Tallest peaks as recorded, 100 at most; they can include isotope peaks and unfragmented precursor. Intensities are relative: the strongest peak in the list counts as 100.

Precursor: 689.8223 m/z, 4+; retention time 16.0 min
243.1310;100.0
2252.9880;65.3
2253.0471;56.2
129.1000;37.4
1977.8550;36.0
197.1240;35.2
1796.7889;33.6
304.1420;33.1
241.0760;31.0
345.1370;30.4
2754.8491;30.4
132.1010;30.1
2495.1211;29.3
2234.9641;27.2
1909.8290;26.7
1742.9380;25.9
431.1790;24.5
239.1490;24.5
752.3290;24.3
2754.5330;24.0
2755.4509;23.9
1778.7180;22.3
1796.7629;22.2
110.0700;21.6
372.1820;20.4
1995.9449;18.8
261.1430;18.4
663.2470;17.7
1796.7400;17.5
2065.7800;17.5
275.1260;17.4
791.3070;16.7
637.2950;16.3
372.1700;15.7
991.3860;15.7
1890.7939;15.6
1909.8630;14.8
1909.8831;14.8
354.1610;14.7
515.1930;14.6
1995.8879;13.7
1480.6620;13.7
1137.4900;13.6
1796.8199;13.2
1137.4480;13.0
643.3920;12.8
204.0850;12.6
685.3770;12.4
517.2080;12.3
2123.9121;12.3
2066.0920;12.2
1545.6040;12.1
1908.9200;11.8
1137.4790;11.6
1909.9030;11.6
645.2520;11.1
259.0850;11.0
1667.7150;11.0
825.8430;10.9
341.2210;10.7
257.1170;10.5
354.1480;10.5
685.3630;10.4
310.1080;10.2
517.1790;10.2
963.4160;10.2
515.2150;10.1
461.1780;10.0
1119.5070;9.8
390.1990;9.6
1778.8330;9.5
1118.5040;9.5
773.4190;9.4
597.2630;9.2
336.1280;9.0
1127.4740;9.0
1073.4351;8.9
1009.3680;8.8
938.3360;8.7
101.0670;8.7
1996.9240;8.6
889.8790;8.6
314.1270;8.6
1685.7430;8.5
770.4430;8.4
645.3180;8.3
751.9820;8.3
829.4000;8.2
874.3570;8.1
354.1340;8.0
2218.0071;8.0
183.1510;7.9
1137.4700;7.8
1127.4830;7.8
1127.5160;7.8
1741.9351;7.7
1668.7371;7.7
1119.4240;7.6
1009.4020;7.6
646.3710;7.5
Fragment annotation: 132.1010 y1; 261.1430 y2; 390.1990 y3; 354.1340 b3; 663.2470 b6; 791.3070 b7; 938.3360 b8; 1009.3680 b9; 1137.4480 b10; 1480.6620 b13; 1796.7629 b16; 1909.8290 b17; 637.2950 b17+++; 1996.9240 b18; 1127.4830 b20++; 751.9820 b20+++; 243.1310 y2-H2O; 372.1820 y3-H2O; 829.4000 y7-H2O; 336.1280 b3-H2O; 645.2520 b6-H2O; 461.1780 b8-NH3++; 991.3860 b9-H2O; 1073.4351 b10-CH4SO; 1119.4240 b10-H2O; 825.8430 b15-H2O++; 1778.7180 b16-H2O; 889.8790 b16-H2O++; 1118.5040 b20-H2O++; 310.1080 int. HGD; 345.1370 int. SQE; 354.1610 int. ELE-H2O; 372.1700 int. ELE; 110.0700 imm H
Possible peptides:
#1 ESHHGDQM[Oxidation]AQKSQSTQISQELEEL (prob. 99%)
Elemental formula: C111H178N34O46S
Calculated monoisotopic mass: 2755.2355 Da
Share of listed intensity explained: 34%
Bonds covered: 14 of 23
Organism: Homo sapiens
Precursor neutral mass: 2755.260 Da
Order not shown by the fragments: E1-H3, H4-D6, K11-Q13, S14-Q16, Q19-E20

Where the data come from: The sample is from Homo sapiens. Sample details: run type: fraction series; strain: IHW09060; material: HLA-homozygous B lymphoblastoid cells; medium: RPMI with 15% fetal bovine serum and sodium pyruvate; extract: HLA-DQ-bound peptides (SPVL3 antibody affinity eluate); fraction: RP-HPLC fraction 22. Enzyme: none (no digestion step). The mass spectrometer used for acquisition was TripleTOF 5600.